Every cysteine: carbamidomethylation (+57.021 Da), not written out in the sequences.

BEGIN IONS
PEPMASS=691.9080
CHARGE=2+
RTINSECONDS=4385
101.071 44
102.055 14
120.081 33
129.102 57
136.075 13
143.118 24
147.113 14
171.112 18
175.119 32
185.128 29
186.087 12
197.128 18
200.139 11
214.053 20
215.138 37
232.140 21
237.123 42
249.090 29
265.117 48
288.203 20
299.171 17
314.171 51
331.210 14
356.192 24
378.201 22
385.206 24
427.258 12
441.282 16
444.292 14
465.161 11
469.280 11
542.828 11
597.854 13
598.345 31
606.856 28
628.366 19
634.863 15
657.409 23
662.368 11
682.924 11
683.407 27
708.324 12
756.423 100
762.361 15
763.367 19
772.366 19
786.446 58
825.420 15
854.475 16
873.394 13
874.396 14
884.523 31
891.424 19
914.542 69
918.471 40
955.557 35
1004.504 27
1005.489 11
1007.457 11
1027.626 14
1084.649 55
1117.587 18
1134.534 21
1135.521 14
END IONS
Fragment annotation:
- 175.119: y1
- 232.140: y2
- 331.210: y3
- 444.292: y4
- 657.409: y6
- 786.446: y7
- 914.542: y8
- 1027.626: y9
- 1084.649: y10
- 542.828: y10++
- 606.856: y11++
- 171.112: b2
- 299.171: b3
- 356.192: b4
- 469.280: b5
- 597.854: y11-H2O++
- 598.345: y11-NH3++
- 143.118: a2
- 441.282: a5
- 101.071: immonium Q
- 102.055: immonium E
Best match: GLQGLKENVIVGR
Estimated confidence: almost certain
Modified residues: none | Theoretical neutral mass: 1381.8041 Da | Cleavages seen: 10 of 12 | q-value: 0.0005 | Residues whose order the peaks leave open: G1-L2, N8-V9

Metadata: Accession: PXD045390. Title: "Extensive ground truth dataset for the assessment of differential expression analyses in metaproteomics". The protease used was trypsin. Recorded with HCD fragmentation (instrument: Orbitrap Exploris 480).